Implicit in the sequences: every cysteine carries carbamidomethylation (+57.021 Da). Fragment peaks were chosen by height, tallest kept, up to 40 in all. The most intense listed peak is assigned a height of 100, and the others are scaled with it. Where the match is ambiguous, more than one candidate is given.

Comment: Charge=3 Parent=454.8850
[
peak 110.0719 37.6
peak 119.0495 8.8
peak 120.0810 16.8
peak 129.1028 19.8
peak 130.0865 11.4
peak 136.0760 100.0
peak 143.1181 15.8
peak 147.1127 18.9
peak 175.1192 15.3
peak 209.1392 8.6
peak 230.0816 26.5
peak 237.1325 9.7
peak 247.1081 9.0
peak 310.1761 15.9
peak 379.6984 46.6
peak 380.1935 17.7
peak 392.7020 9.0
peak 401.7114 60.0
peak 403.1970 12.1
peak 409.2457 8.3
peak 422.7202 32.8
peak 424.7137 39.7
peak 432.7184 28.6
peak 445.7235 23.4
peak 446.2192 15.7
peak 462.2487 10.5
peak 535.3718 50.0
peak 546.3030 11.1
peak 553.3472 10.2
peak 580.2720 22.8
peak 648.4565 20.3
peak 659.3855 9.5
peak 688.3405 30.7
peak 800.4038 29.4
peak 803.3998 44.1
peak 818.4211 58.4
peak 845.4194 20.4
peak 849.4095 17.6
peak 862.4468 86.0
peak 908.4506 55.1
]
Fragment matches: y1 (147.1127); y2 (310.1761); y3 (409.2457); y4 (546.3030); y5 (659.3855); y7++ (462.2487); y1-H2O (129.1028); y1-NH3 (130.0865); b2-CH4SO (247.1081); imm. H (110.0719); imm. Y (136.0760)
Peptide matches:
  YM(ox)ETYLHVYK	99%
Molecular formula: C64H91N13O18S
Precursor error: +0.4 ppm
Bond coverage: 6 of 9
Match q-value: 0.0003
From protein: Acetyl-coenzyme A synthetase (SMACR_04207, A0A8S8ZCQ0)
Location: 501-510
Neutral mass: 1361.633 Da
Order not fixed by the main ion series: Y1-E3, T4-Y5

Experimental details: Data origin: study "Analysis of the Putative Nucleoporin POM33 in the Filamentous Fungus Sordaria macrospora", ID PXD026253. The sample analysed here came from Sordaria macrospora. Recorded for this sample: material: mycelium; medium: biomalt maize medium (BMM), liquid; time: 3 days growth; extract: anti-TagRFP-T pulldown, in-gel tryptic digest. Cleaved with trypsin. Spectra were acquired on Q Exactive HF. Peaks come from MaxQuant's processed lists, in which most multiply charged fragments are given as 1+.